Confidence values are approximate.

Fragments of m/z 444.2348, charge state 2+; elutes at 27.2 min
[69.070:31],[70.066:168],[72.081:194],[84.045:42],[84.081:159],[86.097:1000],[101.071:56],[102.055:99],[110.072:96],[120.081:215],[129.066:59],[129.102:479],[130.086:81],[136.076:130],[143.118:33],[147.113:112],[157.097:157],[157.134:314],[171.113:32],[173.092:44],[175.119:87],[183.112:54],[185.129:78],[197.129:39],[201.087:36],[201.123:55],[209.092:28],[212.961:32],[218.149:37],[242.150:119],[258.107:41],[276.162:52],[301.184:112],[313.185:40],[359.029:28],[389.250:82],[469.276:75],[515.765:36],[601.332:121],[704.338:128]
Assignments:
147.113 y(1) +K
301.184 y(3) +PG
469.276 y(5) +PA
201.087 b(2) +EA
129.102 y(1)-H2O
130.086 y(1)-NH3
102.055 a(1)
173.092 a(2)
70.066 immonium P
84.045 immonium E-H2O
84.081 immonium K-NH3
120.081 immonium F
First choice: EAAFPAPGK
Confidence: 0.98
Modifications: none; Mass error: +0.2 ppm; Intensity explained: 34%; Cleavages seen: 4 of 8; From protein: DENN domain containing 2D (DENND2D, F1N1V1); Location: 200-208; Measured neutral mass: 886.455 Da

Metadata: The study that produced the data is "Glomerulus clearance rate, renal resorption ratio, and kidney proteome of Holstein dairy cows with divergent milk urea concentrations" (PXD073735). Derived from Bos taurus. Sample details: strain: German Holstein; material: kidney cortex and medulla; medium: total mixed ration, 15% crude protein. The proteins were cleaved with trypsin. Note that the instrument was Q Exactive HF.